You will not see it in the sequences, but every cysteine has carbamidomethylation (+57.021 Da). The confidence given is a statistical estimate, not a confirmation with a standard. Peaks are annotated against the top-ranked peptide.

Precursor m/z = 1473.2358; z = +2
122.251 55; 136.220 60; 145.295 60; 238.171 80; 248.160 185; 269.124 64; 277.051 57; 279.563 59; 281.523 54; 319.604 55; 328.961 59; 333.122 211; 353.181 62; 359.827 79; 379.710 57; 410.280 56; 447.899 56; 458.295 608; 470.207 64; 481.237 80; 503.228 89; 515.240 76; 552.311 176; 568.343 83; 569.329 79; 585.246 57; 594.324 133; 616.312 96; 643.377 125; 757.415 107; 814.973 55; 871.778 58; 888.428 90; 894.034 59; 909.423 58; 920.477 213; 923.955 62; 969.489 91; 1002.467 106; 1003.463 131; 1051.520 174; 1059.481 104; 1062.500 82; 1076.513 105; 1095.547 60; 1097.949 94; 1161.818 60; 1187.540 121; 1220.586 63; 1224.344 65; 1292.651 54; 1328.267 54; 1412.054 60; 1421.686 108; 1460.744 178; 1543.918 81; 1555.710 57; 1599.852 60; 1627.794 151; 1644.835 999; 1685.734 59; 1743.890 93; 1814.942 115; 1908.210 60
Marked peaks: 248.160 y2 +TK; 458.295 y4 +PI; 643.377 y6 +GQ; 757.415 y7 +N; 920.477 y8 +Y; 1051.520 y9 +M; 1292.651 y11 +QI; 1460.744 y13 +PA; 1644.835 y15 +PS; 1743.890 y16 +V; 1814.942 y17 +A; 333.122 b3 +M(+15.99)GQ; 503.228 b5 +LG; 616.312 b6 +L; 568.343 y5-18; 569.329 y5-17; 1627.794 y15-17; 269.124 b3-64; 552.311 b6-64; 353.181 internal-PSPA; 481.237 internal-PSPAQ; 594.324 internal-PSPAQI
Putative IDs:
1) M(+15.99)GQLGLGNQTDAVPSPAQIMYNGQPITK, confident, 99%
PTMs: oxidation on M1
Formula: C126H205N35O42S2
Precursor mass error: +5.0 ppm
Intensity explained: 58%
Species: Homo sapiens
Precursor neutral mass: 2944.457 Da
Stretches of unproven order: M1-Q3, L4-G5, G7-D11, P14-S15, P16-A17, Q18-I19, G23-Q24, P25-I26, T27-K28

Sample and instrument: Taxonomy: Homo sapiens. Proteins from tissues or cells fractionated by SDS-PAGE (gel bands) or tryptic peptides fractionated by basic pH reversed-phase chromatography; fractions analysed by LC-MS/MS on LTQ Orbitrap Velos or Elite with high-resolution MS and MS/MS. The sample: clinical group: histologically normal; time: fetal; material: testis; extract: basic reversed-phase peptide fractionation; method: basic reversed-phase fractionation, LTQ Orbitrap Elite; fraction: 21. Cleaved with trypsin. These are HCD spectra.